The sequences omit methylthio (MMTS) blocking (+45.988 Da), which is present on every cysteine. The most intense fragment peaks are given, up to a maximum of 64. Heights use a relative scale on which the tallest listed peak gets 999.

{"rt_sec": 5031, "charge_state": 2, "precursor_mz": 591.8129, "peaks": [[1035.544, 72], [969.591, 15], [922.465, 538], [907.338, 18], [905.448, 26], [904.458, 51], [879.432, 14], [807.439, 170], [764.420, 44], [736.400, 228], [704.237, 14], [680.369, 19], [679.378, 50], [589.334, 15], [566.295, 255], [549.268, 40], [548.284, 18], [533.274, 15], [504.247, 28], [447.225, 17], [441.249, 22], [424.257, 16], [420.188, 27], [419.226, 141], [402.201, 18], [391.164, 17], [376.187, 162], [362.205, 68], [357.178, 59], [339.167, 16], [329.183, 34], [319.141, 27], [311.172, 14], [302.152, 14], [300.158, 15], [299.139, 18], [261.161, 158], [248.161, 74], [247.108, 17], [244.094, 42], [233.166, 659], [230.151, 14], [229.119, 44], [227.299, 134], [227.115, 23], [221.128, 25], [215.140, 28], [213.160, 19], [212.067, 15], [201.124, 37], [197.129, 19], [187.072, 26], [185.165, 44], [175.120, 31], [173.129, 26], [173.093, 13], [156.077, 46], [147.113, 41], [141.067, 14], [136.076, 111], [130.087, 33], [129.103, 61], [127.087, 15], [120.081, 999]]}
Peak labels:
  147.11 y1 +K
  248.16 y2 +T
  362.21 y3 +N
  419.23 y4 +G
  566.30 y5 +F
  679.38 y6 +I
  736.40 y7 +G
  807.44 y8 +A
  922.47 y9 +N[Deamidated]
  1035.54 y10 +L
  261.16 b2 +FL
  376.19 b3 +N[Deamidated]
  447.23 b4 +A
  504.25 b5 +G
  129.10 y1-18
  130.09 y1-17
  230.15 y2-18
  402.20 y4-17
  548.28 y5-18
  549.27 y5-17
  904.46 y9-18
  233.17 a2
  187.07 int. N[Deamidated]A
  201.12 int. LN[Deamidated]-28
  229.12 int. LN[Deamidated]
  244.09 int. N[Deamidated]AG
  300.16 int. LN[Deamidated]A
  319.14 int. FGN
  357.18 int. LN[Deamidated]AG
  420.19 int. FGNT
  120.08 imm(F)
Candidate: FLN[Deamidated]AGIFGNTK
ID confidence: confident, 99%
Modified residues: deamidation on N3
Explained intensity: 82%
Bonds covered: 10 of 10
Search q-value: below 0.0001
Observed mass: 1181.611 Da
Order not shown by the fragments: none

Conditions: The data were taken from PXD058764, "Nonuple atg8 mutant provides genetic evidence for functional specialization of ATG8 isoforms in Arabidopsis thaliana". Taxonomy: Arabidopsis thaliana. Cleavage enzyme: trypsin. The instrument in this experiment was Orbitrap Exploris 480; ions were fragmented by HCD.